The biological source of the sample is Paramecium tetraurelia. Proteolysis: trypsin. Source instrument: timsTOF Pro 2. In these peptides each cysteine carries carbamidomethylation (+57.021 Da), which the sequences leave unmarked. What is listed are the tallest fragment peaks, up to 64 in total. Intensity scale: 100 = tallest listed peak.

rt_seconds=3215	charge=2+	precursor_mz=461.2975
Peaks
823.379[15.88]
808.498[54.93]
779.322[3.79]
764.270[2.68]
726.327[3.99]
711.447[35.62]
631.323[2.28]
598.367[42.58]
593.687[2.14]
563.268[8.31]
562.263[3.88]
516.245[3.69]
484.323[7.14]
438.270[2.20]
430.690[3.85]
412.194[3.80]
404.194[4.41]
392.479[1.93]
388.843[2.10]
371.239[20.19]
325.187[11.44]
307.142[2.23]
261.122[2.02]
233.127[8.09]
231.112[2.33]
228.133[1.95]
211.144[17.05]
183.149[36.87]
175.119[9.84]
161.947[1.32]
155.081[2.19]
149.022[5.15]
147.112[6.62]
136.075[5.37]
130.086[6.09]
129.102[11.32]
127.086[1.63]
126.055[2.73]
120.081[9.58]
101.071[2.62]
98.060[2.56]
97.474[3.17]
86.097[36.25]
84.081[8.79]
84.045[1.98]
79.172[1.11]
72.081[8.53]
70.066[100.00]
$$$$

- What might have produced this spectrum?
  {"LPINIPVR": "99%"}

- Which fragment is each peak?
  70.066 → P immonium
72.081 → V immonium
86.097 → L/I immonium
175.119 → y1
183.149 → a2
211.144 → b2
228.133 → int(IN)
325.187 → int(PIN)
371.239 → y3
438.270 → b4
484.323 → y4
598.367 → y5
711.447 → y6
808.498 → y7

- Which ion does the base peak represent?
  The peak at m/z 70.066 is P immonium: the immonium ion of proline.